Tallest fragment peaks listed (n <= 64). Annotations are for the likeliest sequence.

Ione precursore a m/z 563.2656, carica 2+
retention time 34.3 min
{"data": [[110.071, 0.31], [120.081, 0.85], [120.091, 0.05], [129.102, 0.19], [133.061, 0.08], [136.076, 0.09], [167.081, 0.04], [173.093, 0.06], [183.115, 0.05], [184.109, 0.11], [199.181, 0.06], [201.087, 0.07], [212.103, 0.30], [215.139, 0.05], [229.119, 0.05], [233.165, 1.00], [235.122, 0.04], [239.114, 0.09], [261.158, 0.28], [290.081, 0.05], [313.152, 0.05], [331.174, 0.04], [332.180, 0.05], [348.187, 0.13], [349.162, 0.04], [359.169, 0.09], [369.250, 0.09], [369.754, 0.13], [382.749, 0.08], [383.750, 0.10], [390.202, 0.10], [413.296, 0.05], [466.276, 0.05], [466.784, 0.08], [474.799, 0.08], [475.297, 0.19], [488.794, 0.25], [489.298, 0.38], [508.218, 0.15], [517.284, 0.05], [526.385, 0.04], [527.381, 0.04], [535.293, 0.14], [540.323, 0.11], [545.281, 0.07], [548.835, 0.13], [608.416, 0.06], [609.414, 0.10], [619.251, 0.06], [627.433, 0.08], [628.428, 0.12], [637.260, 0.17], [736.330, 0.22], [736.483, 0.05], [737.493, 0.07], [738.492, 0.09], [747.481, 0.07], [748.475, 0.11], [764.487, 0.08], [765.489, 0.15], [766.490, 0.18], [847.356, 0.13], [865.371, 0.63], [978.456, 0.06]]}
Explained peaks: y3 +SNK 348.187, y4 +C(cam) 508.218, y5 +E 637.260, y6 +V 736.330, y8 +IE 978.456, b2 +FI 261.158, b3 +E 390.202, b7 865.371, y1-18 129.102, y5-18 619.251, b7-18 847.356, a2 233.165, internal EV 229.119, internal EC(cam) 290.081, Imm-F 120.081
Peptide matches:
#1 FIEVEC(cam)SNK	0.99
Formula: C48H76N12O17S | Bonds covered: 7 of 8 | Protein: Cytosolic non-specific dipeptidase (CNDP2, Q96KP4) | Location: 217-225 | Protein's organism: Homo sapiens | Cleavage: one end was not made by the enzyme | Stretches of unproven order: N8-K9

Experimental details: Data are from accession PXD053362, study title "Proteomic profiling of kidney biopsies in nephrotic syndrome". The sample originates from Homo sapiens. Recorded for this sample: material: laser-microdissected kidney biopsy tissue (FFPE); clinical group: idiopathic nephrotic syndrome. Cleavage enzyme: trypsin. Instrument: Orbitrap Exploris 480, HCD.